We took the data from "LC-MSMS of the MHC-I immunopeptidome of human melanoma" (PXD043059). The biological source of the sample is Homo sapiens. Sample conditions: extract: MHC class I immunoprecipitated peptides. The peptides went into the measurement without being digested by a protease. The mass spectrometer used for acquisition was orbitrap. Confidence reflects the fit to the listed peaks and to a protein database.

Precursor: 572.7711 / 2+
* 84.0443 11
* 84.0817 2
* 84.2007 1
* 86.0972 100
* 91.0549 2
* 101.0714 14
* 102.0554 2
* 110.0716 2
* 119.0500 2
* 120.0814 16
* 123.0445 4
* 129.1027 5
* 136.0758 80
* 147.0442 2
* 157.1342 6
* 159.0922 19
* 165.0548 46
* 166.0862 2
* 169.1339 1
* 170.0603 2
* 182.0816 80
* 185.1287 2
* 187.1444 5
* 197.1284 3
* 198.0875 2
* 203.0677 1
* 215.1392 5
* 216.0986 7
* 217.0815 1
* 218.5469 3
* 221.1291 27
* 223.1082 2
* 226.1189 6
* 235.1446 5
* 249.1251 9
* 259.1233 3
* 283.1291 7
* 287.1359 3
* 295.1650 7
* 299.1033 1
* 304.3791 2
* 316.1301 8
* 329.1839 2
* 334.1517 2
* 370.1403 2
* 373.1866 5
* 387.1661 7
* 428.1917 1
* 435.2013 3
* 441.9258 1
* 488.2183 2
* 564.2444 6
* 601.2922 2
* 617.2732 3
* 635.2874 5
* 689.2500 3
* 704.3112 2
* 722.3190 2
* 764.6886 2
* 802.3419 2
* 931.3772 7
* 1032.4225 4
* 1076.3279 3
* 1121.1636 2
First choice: TFWEASQLY
Confidence: near certain
Theoretical neutral mass: 1143.5237 Da
Bonds covered: 7 of 8
Protein's organism: Homo sapiens
Annotation:
m/z 84.0443: Imm-E-H2O
m/z 86.0972: Imm-L/I
m/z 101.0714: Imm-Q
m/z 102.0554: Imm-E
m/z 120.0814: Imm-F
m/z 136.0758: Imm-Y
m/z 159.0922: Imm-W
m/z 182.0816: y1
m/z 198.0875: int SQ-H2O
m/z 216.0986: int SQ
m/z 221.1291: a2
m/z 249.1251: b2
m/z 287.1359: int ASQ
m/z 295.1650: y2
m/z 316.1301: int WE
m/z 329.1839: int SQL
m/z 387.1661: int WEA
m/z 435.2013: b3
m/z 564.2444: b4
m/z 617.2732: b5-H2O
m/z 635.2874: b5
m/z 704.3112: b6-H2O
m/z 722.3190: b6